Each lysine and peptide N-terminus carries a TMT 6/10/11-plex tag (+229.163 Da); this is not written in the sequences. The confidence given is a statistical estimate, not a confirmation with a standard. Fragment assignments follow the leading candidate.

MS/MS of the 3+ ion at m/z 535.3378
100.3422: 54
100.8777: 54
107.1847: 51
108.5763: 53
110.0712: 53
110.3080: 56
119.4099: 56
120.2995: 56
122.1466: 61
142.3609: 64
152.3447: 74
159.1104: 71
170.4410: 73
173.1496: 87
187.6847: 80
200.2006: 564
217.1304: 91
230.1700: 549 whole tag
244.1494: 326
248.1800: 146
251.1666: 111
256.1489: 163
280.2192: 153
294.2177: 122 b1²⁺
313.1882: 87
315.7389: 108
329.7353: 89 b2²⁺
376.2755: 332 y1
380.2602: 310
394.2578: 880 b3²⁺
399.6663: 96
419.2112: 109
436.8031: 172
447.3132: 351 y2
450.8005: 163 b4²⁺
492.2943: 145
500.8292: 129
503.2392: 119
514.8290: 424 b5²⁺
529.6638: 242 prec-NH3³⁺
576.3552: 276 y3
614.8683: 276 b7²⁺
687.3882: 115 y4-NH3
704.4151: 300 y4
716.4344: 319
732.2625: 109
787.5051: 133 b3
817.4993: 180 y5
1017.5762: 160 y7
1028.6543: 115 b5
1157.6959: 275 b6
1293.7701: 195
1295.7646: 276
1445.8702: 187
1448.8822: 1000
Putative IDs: {"KAEIQEAK": "99%"}
Chemical formula: C63[13C]12H129N14[15N]3O20 | Calculated monoisotopic mass: 1602.9913 Da | Mass error: +0.1 ppm | Matched intensity: 46% | Bond coverage: 7 of 7 | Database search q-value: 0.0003 | Residues whose order the peaks leave open: none

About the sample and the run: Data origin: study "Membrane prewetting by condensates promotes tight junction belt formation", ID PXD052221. Source species: Canis lupus familiaris. Digest: trypsin. Mass spectrometer used: Orbitrap Fusion Lumos.